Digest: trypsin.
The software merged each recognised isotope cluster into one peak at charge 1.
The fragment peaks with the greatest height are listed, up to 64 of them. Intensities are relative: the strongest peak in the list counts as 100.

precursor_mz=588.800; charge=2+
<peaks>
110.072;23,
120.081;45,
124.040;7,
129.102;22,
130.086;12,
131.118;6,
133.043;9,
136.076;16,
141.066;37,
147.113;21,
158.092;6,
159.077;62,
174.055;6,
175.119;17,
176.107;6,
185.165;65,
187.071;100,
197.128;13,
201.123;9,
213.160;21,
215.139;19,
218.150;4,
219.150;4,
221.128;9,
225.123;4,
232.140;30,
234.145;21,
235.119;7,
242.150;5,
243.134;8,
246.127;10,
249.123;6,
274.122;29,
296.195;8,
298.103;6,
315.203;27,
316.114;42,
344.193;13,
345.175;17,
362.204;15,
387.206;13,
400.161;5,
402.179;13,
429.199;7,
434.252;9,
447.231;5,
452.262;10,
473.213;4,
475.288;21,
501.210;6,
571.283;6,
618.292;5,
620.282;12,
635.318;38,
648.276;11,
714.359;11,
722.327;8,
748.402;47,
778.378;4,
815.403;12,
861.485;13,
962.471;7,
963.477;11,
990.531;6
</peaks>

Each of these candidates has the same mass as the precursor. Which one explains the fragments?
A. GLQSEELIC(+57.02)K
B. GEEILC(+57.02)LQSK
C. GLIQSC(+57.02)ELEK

Chosen: B (GEEILC(+57.02)LQSK). Matching the b and y ions to the spectrum gives 1 for A, 12 for B and 1 for C.

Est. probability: 99%
Peaks accounted for: 187.071 (b2), 159.077 (a2), 748.402 (y6), 316.114 (b3), 635.318 (y5), 274.122 (internal LC(+57.02)), 129.102 (y1-H2O), 147.113 (y1), 475.288 (y4), 234.145 (y2), 215.139 (internal EI-CO), 345.175 (y3-NH3), 362.204 (y3), 387.206 (internal ILC(+57.02)), 861.485 (y7), 402.179 (internal C(+57.02)LQ), 344.193 (y3-H2O), 815.403 (b7), 130.086 (y1-NH3), 246.127 (internal LC(+57.02)-CO), 133.043 (imm. C(cam)), 243.134 (internal EI), 429.199 (b4), 990.531 (y8), 298.103 (b3-H2O), 618.292 (y5-NH3), 242.150 (internal LQ), 225.123 (internal EI-H2O)